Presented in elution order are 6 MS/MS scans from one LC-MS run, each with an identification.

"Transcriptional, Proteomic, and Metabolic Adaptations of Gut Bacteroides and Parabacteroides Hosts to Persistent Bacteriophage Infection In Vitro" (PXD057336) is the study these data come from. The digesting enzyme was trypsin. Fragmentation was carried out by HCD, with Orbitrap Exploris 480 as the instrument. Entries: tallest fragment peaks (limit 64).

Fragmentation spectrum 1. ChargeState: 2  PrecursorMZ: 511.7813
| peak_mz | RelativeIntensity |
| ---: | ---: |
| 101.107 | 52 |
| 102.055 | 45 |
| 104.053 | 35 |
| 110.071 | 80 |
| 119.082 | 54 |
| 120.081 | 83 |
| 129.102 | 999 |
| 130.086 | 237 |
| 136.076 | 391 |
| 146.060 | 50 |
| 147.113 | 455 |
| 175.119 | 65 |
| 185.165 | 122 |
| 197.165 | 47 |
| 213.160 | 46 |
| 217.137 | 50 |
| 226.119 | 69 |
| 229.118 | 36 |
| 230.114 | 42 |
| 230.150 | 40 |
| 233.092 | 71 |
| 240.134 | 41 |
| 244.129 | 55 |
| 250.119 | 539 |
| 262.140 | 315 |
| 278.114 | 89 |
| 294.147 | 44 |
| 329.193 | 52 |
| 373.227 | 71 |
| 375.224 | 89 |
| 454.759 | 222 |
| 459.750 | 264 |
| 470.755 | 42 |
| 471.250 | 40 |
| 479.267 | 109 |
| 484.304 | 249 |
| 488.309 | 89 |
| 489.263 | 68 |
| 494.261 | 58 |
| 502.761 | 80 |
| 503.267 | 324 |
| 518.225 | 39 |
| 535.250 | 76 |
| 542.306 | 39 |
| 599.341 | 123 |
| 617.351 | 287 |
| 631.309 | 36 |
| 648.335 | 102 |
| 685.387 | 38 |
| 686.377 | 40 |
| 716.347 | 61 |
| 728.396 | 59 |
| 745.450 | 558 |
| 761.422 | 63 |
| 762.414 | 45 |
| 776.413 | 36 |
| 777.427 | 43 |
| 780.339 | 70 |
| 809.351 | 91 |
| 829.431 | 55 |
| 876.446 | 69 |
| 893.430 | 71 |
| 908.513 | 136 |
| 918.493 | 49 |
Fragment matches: 101.107 Imm-K, 102.055 Imm-E, 129.102 y1-H2O, 130.086 y1-NH3, 136.076 Imm-Y, 147.113 y1, 229.118 int. ID, 244.129 y2-H2O, 250.119 a2, 262.140 y2, 278.114 b2, 373.227 y6 2+, 375.224 y3, 454.759 y7 2+, 488.309 y4, 503.267 precursor-NH3 2+, 518.225 b4-NH3, 535.250 b4, 599.341 y5-H2O, 617.351 y5, 631.309 b5-NH3, 648.335 b5, 745.450 y6, 761.422 b6, 876.446 b7, 908.513 y7
First choice: NYKELIDK
Confidence: 99%

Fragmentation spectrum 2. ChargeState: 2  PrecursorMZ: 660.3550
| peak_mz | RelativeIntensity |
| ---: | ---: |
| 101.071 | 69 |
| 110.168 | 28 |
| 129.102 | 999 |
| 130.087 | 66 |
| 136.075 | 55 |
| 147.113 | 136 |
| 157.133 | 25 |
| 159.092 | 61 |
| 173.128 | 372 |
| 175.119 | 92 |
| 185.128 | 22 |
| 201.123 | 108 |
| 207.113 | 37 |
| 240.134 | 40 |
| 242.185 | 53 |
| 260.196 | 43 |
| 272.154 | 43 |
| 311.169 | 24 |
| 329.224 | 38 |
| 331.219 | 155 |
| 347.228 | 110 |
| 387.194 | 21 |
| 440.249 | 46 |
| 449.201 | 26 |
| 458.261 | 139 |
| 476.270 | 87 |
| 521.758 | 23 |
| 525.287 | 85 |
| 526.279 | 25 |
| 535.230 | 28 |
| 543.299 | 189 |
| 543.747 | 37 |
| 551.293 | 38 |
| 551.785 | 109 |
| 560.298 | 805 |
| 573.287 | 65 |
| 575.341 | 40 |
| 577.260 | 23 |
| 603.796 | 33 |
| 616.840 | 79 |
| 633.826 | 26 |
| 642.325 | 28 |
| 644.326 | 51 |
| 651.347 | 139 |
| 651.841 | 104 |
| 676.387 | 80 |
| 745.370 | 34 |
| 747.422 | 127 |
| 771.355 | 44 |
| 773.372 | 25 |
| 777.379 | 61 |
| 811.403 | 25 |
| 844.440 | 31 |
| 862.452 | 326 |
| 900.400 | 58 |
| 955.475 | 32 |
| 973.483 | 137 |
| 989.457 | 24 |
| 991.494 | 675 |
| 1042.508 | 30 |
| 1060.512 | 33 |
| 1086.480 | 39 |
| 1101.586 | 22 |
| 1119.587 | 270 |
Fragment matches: 129.102 y1-H2O, 130.087 y1-NH3, 147.113 y1, 173.128 a2, 201.123 b2, 242.185 y2-H2O, 260.196 y2, 347.228 y3, 440.249 b4-H2O, 458.261 b4, 476.270 y4, 521.758 b10-H2O 2+, 551.293 y10-H2O 2+, 551.785 y10-NH3 2+, 560.298 y10 2+, 573.287 b5, 575.341 y5, 616.840 y11 2+, 644.326 b6, 651.347 precursor-H2O 2+, 651.841 precursor-NH3 2+, 676.387 y6, 745.370 b7, 747.422 y7, 844.440 b8, 862.452 y8, 955.475 b9-H2O, 973.483 b9, 991.494 y9, 1042.508 b10-H2O, 1060.512 b10, 1101.586 y10-H2O, 1119.587 y10
First choice: SLKEDATVESLK
Confidence: 99%

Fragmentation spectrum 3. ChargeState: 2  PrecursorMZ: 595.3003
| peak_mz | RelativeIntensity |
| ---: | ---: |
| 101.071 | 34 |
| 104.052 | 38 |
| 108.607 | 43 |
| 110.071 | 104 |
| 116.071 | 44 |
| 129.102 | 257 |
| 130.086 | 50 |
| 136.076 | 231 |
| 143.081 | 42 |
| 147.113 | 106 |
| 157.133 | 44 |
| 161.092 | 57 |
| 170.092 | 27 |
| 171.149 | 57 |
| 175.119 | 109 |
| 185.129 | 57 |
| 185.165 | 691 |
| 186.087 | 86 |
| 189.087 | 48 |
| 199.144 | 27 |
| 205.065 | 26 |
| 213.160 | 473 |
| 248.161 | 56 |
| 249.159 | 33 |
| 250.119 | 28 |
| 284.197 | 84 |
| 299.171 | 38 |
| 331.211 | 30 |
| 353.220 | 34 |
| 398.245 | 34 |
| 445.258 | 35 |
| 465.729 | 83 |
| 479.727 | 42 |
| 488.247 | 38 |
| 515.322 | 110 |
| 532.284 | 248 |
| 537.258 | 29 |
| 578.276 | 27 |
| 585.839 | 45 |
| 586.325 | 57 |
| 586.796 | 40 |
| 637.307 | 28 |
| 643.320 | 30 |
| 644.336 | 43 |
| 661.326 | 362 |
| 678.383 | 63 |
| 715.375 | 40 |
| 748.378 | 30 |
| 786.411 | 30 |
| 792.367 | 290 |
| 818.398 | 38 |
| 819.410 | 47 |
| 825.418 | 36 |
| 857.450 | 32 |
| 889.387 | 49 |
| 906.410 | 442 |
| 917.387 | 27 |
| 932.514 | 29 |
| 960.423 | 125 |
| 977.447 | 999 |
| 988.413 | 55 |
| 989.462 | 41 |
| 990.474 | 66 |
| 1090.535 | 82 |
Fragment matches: 104.052 Imm-M, 157.133 int. LA-CO, 175.119 y1, 185.129 int. LA, 185.165 a2, 186.087 int. AN, 213.160 b2, 284.197 b3, 299.171 int. LAN, 331.211 y3, 532.284 y5, 537.258 y10-NH3 2+, 586.796 precursor-NH3 2+, 643.320 y6-H2O, 661.326 y6, 792.367 y7, 889.387 y8-NH3, 906.410 y8, 960.423 y9-NH3, 977.447 y9, 1090.535 y10
First choice: VLANMESNGVR
Confidence: 90%

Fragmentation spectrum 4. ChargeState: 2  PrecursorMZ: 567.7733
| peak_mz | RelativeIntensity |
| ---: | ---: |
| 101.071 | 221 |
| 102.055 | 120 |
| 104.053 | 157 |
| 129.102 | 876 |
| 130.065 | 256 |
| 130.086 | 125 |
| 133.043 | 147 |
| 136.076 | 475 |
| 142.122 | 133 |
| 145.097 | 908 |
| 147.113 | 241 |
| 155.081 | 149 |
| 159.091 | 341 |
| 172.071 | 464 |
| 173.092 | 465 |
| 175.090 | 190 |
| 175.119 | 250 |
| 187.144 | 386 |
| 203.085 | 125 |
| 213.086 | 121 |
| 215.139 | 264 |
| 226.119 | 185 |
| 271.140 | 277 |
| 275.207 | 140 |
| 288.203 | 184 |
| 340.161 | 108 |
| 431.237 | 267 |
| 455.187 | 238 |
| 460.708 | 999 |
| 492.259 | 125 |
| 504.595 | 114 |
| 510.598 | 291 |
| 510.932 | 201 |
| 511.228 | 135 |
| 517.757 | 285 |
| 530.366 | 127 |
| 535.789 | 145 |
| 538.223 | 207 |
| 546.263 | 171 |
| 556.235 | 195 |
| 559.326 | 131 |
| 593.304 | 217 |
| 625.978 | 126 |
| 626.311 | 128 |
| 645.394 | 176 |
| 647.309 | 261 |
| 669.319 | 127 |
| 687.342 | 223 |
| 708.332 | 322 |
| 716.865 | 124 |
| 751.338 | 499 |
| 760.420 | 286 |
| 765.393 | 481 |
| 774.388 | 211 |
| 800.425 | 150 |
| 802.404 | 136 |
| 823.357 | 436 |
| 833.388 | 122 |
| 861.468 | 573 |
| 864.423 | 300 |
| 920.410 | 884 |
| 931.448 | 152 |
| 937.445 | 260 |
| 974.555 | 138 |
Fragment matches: 136.076 Imm-Y, 175.119 y1, 187.144 a2, 215.139 b2, 460.708 y8 2+, 492.259 y4, 511.228 y9 2+, 593.304 y5, 708.332 y6, 823.357 y7, 920.410 y8
First choice: ITPDDTGYPR
Confidence: 99%

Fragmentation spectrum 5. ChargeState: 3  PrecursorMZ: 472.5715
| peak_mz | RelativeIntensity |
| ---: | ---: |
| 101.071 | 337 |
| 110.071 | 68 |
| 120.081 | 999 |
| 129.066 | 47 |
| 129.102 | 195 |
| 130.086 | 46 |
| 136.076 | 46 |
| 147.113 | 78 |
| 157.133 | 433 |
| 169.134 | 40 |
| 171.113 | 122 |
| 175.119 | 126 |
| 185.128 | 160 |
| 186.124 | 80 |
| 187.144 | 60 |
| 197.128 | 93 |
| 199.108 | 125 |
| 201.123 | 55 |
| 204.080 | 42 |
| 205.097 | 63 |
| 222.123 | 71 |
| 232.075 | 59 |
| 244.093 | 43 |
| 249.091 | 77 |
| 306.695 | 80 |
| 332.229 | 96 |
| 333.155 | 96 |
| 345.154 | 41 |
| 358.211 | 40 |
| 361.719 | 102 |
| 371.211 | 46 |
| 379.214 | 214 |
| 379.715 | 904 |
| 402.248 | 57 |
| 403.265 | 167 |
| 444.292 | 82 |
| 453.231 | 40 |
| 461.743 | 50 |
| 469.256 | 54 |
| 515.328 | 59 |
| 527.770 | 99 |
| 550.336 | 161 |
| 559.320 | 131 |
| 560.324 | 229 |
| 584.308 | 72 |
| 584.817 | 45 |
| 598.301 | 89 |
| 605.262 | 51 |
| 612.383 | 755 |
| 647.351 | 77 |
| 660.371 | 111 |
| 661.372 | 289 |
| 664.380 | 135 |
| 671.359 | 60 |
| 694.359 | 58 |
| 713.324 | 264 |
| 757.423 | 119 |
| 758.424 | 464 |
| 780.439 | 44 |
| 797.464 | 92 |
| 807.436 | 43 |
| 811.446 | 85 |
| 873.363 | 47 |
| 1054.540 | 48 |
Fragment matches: 101.071 Imm-Q, 120.081 Imm-F, 129.102 y1-H2O, 130.086 y1-NH3, 147.113 y1, 249.091 b2, 332.229 y3, 403.265 y4, 461.743 y8-NH3 2+, 527.770 y9 2+, 550.336 y5, 584.308 y10 2+, 605.262 b5, 647.351 y6-NH3, 664.380 y6, 811.446 y7, 1054.540 y9
First choice: M(ox)TIDQFNFAGKK
Confidence: 99%
Apparently also in the isolation window: FGQPILNR (2+, m/z 472.77): 175.119 y1, 205.097 b2, 333.155 b3, 402.248 y3, 515.328 y4, 612.383 y5, 797.464 y7

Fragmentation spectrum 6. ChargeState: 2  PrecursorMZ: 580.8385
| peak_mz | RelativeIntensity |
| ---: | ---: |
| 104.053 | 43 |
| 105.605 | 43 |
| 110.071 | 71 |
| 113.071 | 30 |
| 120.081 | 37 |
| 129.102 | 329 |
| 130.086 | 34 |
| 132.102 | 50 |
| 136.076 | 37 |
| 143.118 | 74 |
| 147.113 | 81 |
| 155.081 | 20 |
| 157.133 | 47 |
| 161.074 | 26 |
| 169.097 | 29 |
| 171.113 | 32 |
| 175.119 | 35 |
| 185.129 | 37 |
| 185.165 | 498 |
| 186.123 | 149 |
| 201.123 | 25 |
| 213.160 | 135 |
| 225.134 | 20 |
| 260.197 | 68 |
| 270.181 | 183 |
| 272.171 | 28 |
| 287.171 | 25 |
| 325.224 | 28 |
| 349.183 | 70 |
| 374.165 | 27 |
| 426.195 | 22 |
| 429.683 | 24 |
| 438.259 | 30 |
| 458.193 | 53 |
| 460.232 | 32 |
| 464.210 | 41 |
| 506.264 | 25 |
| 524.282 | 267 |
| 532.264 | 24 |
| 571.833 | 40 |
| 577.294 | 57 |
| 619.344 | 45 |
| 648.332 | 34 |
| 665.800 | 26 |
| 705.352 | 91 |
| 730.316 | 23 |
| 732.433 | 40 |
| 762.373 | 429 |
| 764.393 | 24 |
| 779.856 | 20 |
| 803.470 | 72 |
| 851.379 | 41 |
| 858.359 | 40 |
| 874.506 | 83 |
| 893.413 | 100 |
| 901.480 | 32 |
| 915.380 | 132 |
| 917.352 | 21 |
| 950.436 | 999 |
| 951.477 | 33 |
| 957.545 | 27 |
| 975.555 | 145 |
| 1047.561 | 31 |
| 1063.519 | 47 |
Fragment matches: 104.053 Imm-M, 129.102 y1-H2O, 130.086 y1-NH3, 147.113 y1, 169.097 b2-NH3, 186.123 b2, 260.197 y2, 287.171 b3, 506.264 y4, 571.833 precursor-H2O 2+, 619.344 y5, 732.433 y6, 803.470 y7, 874.506 y8, 901.480 b9, 957.545 y9-H2O, 975.555 y9
First choice: GKTAAILMDIK
Confidence: 99%
Apparently also in the isolation window: VIGMGGALDSSR (2+, m/z 581.80): 175.119 y1, 213.160 b2, 270.181 b3, 349.183 y3, 464.210 y4, 577.294 y5, 648.332 y6, 705.352 y7, 762.373 y8, 893.413 y9, 950.436 y10, 1063.519 y11